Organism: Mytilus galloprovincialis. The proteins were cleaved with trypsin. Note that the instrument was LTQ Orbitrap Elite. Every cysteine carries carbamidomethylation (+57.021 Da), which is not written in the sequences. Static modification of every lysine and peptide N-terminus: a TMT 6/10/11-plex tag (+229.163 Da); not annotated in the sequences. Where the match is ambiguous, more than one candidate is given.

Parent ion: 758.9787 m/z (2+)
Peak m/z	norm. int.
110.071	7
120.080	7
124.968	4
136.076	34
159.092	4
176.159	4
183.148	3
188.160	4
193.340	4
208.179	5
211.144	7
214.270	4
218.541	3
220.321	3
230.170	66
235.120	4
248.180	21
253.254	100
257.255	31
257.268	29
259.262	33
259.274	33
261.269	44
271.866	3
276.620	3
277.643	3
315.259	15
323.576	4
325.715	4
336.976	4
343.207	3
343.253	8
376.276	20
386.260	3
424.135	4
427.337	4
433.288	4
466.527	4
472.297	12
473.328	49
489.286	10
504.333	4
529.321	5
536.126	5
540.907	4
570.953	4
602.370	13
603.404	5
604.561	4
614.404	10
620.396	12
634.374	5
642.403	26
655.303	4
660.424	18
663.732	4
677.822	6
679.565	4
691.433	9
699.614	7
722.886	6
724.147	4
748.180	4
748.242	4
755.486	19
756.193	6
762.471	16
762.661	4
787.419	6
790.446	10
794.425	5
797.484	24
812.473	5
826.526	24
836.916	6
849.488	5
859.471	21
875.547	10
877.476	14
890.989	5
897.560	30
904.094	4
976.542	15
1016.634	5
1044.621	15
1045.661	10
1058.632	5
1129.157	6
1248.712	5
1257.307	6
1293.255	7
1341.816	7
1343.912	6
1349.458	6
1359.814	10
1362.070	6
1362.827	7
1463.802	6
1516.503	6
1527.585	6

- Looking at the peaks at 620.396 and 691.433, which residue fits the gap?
  The two peaks differ by 71.037; this matches alanine (A), residue mass 71.037.

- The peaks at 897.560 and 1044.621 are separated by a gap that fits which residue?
  The residue mass of phenylalanine (F) is 147.068, which matches the gap of 147.061.

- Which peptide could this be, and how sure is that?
  IEGLLAAFPK (confident)

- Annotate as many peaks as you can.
  120.080 is immonium F, 230.170 is tag ion, 315.259 is a1, 343.253 is b1, 376.276 is y1, 472.297 is b2, 473.328 is y2, 529.321 is b3, 614.404 is a4, 620.396 is y3, 642.403 is b4, 691.433 is y4, 755.486 is b5, 762.471 is y5, 826.526 is b6, 875.547 is y6, 897.560 is b7, 1016.634 is a8, 1044.621 is b8, 1045.661 is y8

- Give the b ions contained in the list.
  b1, b2, b3, b4, b5, b6, b7 and b8.

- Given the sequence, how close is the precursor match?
  m/z (calc) = 758.9788; error = -0.1 ppm.

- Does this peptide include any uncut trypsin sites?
  No missed cleavages.

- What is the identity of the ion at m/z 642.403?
  m/z 642.403 is labelled b4, which refers to the first 4 residues (IEGL), charge 1+.